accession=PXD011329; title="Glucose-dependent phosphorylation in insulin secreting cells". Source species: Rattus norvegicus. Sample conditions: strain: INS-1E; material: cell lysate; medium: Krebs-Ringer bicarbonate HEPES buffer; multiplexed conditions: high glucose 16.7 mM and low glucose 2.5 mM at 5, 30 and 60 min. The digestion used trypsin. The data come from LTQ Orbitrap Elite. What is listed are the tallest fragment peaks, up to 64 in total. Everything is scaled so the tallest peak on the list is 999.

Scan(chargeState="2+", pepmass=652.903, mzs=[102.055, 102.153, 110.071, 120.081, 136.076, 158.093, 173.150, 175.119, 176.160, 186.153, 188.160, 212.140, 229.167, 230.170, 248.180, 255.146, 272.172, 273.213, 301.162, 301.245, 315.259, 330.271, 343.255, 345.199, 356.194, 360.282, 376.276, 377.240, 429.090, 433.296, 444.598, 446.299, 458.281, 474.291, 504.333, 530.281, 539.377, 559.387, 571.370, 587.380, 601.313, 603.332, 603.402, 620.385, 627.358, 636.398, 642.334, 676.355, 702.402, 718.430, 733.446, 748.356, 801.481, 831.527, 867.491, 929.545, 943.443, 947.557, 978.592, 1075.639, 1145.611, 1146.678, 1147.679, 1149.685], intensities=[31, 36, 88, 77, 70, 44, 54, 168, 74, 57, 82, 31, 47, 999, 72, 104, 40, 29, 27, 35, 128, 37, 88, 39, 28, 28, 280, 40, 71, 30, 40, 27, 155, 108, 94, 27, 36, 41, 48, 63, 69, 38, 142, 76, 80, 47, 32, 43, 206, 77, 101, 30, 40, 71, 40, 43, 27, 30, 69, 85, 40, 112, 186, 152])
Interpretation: [TMT6plex]-PFLDVQK[TMT6plex]
Chance of being right: 99%
Runners-up: none
Chemical formula: C56[13C]8H103N11[15N]2O15
Backbone bonds with an ion: 6 of 6
Observed mass: 1303.791 Da
Explained peaks:
230.170	intact tag
376.276	y1
702.402	b4
603.402	y3
474.291	b2
504.333	y2
120.081	imm. F
718.430	y4
831.527	y5
978.592	y6
587.380	b3
929.545	b6
559.387	a3
801.481	b5
446.299	a2